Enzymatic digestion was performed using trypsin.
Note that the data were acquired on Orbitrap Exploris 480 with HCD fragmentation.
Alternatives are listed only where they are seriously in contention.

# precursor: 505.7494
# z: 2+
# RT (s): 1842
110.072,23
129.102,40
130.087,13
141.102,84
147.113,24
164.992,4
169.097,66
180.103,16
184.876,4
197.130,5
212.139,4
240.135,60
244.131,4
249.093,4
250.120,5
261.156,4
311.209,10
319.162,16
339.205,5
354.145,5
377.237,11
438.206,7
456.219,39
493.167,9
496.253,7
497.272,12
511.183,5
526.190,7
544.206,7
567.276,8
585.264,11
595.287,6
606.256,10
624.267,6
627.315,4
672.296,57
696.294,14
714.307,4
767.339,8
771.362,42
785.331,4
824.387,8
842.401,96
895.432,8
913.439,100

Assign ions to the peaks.
110.072 → Imm-H
129.102 → y1-H2O
130.087 → y1-NH3
141.102 → a2
147.113 → y1
169.097 → b2
212.139 → a3
240.135 → b3
244.131 → y2-H2O
311.209 → a4
319.162 → y3
339.205 → b4
438.206 → y4-H2O
456.219 → y4
585.264 → y5
672.296 → y6
771.362 → y7
824.387 → y8-H2O
842.401 → y8
895.432 → y9-H2O
913.439 → y9

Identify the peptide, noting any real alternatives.
PAAVSEHGDK (0.99)